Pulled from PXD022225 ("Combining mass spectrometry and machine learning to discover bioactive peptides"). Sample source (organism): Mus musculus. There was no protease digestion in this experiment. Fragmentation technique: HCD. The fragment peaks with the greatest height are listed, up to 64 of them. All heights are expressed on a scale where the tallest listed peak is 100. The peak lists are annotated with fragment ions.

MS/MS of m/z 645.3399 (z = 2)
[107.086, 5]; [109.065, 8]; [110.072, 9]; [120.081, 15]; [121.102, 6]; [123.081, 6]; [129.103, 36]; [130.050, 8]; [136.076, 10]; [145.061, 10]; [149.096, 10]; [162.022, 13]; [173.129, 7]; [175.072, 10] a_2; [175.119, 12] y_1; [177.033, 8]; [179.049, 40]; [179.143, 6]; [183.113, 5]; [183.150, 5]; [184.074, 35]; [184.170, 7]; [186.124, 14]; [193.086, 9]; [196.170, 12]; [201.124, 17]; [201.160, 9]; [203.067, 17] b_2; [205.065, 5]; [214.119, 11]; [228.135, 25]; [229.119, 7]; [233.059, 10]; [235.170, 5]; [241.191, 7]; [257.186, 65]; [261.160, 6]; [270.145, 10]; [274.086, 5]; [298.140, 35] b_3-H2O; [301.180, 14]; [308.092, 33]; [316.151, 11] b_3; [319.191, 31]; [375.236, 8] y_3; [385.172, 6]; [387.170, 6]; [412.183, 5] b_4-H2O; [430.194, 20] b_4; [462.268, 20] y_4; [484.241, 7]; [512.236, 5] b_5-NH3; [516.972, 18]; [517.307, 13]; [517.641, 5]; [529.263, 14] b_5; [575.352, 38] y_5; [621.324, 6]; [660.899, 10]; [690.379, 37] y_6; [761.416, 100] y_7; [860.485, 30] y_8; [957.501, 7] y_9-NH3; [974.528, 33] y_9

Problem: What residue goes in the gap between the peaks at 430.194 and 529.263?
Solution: Taking the difference yields 99.069, in agreement with valine (V), residue mass 99.068.

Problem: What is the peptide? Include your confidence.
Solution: DSLNVADLSSLR 99%

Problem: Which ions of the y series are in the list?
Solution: y1, y3, y4, y5, y6, y7, y8 and y9.

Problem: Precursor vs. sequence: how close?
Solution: Compared with the calculated m/z (645.3384), the error amounts to +2.3 ppm.

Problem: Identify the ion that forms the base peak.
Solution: At m/z 761.416: y_7, corresponding to the last 7 residues (ADLSSLR), charge 1+.

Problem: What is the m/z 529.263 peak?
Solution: Ion b_5 is the peak at m/z 529.263: the first 5 residues (DSLNV), charge 1+.